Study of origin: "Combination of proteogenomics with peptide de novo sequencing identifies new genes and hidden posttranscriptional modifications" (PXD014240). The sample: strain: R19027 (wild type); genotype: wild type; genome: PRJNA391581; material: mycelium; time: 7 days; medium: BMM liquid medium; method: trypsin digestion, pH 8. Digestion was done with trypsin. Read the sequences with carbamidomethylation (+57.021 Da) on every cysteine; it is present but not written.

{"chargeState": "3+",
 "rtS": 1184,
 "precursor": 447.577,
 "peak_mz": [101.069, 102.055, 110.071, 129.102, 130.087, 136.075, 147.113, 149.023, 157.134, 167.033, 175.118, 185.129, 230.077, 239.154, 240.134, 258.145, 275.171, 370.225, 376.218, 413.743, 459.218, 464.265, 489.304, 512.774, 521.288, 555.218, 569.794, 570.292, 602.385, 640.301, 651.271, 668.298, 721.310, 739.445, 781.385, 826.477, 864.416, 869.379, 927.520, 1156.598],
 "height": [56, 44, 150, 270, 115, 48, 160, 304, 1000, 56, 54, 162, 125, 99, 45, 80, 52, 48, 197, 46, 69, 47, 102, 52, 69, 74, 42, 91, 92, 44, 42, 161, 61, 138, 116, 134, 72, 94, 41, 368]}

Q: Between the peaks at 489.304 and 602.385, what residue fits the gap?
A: Peak-to-peak difference 113.081; matches leucine or isoleucine (L/I), residue mass 113.084.

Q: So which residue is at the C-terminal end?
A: Lysine, symbol K.

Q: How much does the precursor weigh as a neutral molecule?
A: 1339.709 Da, calculated as (m/z − 1.00728) × 3.

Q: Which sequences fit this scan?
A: {"ALDNTSHLITQK": "secure"}

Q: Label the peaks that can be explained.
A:
m/z 110.071: imm H
m/z 129.102: y1-H2O+
m/z 130.087: y1-NH3+
m/z 147.113: y1+
m/z 157.134: a2+
m/z 185.129: b2+
m/z 230.077: internal DN
m/z 258.145: y2-NH3+
m/z 275.171: y2+
m/z 370.225: y6++
m/z 376.218: y3+
m/z 413.743: y7++
m/z 464.265: y8++
m/z 489.304: y4+
m/z 512.774: y9-NH3++
m/z 521.288: y9++
m/z 569.794: y10-H2O++
m/z 570.292: y10-NH3++
m/z 602.385: y5+
m/z 739.445: y6+
m/z 826.477: y7+
m/z 927.520: y8+
m/z 1156.598: y10+

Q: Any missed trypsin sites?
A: There are none.